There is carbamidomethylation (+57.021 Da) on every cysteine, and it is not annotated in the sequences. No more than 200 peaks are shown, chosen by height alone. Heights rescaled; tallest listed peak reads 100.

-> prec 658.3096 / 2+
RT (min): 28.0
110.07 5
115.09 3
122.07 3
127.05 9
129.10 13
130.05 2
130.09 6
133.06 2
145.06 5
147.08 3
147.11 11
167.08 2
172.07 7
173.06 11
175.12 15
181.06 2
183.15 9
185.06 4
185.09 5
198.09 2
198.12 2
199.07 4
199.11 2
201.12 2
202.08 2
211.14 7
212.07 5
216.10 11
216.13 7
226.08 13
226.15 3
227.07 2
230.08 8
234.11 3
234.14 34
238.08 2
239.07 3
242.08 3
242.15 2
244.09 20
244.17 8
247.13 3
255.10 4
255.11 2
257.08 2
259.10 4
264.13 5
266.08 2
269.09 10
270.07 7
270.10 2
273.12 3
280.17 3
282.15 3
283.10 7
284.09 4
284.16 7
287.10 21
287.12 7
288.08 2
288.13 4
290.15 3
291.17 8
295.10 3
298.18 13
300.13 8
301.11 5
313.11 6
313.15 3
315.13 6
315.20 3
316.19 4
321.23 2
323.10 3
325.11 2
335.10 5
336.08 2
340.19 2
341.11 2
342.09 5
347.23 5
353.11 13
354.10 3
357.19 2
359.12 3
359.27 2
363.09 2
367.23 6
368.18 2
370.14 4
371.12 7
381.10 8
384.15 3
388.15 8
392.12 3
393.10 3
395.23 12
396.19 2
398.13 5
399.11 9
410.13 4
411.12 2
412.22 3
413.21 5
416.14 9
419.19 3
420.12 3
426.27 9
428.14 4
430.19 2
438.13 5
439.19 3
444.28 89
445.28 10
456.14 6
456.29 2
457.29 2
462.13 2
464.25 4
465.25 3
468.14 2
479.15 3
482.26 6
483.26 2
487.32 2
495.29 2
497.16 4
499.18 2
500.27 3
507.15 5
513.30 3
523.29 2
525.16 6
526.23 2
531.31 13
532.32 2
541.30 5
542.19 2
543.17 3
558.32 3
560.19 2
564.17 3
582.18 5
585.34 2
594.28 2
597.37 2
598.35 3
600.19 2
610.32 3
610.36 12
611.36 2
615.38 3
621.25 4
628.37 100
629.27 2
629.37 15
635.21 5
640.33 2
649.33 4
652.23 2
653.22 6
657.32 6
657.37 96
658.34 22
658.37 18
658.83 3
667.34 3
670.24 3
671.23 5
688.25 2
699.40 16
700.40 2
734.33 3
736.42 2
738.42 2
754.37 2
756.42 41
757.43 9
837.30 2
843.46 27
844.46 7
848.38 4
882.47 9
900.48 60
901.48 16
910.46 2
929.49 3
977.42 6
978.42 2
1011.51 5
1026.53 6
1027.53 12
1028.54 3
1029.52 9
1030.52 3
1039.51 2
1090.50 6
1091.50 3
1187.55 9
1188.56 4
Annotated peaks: y1 (147.11); y2 (234.14); y3 (347.23); y4 (444.28); y5 (531.31); y6 (628.37); y7 (699.40); y8 (756.42); y9 (843.46); y10 (900.48); y11 (1029.52); b2 (173.06); b3 (287.10); b4 (416.14); b6 (560.19); b8 (688.25); y1-H2O (129.10); y1-NH3 (130.09); y2-H2O (216.13); y4-H2O (426.27); y5-H2O (513.30); y6-H2O (610.36); y8-H2O (738.42); y10-H2O (882.47); y11-H2O (1011.51); b3-H2O (269.09); b3-NH3 (270.07); b4-H2O (398.13); b4-NH3 (399.11); b5-NH3 (456.14); b6-H2O (542.19); b6-NH3 (543.17); b7-NH3 (600.19); b8-H2O (670.24); b8-NH3 (671.23); a2 (145.06); a3 (259.10); a4 (388.15); int. PS-H2O (167.08); int. PL-CO (183.15); int. PS (185.09); int. SGA-H2O (198.09); int. LS (201.12); int. GSG (202.08); int. PL (211.14); int. SGA (216.10); int. NE-H2O (226.08); int. N[+0.9840]N (230.08); int. NE (244.09); int. PSP-H2O (264.13); int. GSGA (273.12); int. SPL-H2O (280.17); int. PSP (282.15); int. NEG-H2O (283.10); int. SPL (298.18); int. NEG (301.11); int. SGAP (313.15); int. N[+0.9840]NE-H2O (341.11); int. N[+0.9840]NE (359.12); int. PSPL (395.23); int. PSPLS (482.26); y4 isotope (445.28); y5 isotope (532.32); y6-H2O isotope (611.36); y6 isotope (629.37); y7 isotope (700.40); y8 isotope (757.43); y9 isotope (844.46); y10 isotope (901.48); y11 isotope (1030.52)
Match: GN[+0.9840]NEGSGAPSPLSK
Estimated probability: 0.95
Modified residues: deamidation on N2
Molecular formula: C53H86N16O23
Monoisotopic mass: 1314.6052 Da
Mass error: -0.4 ppm
Share of listed intensity explained: 57%
Cleavages seen: 12 of 13
Protein's organism: Homo sapiens
Observed mass: 1314.605 Da
Stretches of unproven order: G1-N2
Probably mixed in: KPLENLSDEDR [z=2] - y1 (175.12); b2 (226.15); y2 (290.15); y3 (419.19); y5 (621.25); y6 (734.33); y7 (848.38); y8 (977.42); y9 (1090.50); y10 (1187.55)

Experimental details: The biological source of the sample is Homo sapiens. Conditions of this sample: clinical group: histologically normal; time: adult; material: frontal cortex; extract: basic reversed-phase peptide fractionation; method: basic reversed-phase fractionation, LTQ Orbitrap Elite; fraction: 14. The fragmentation method was HCD.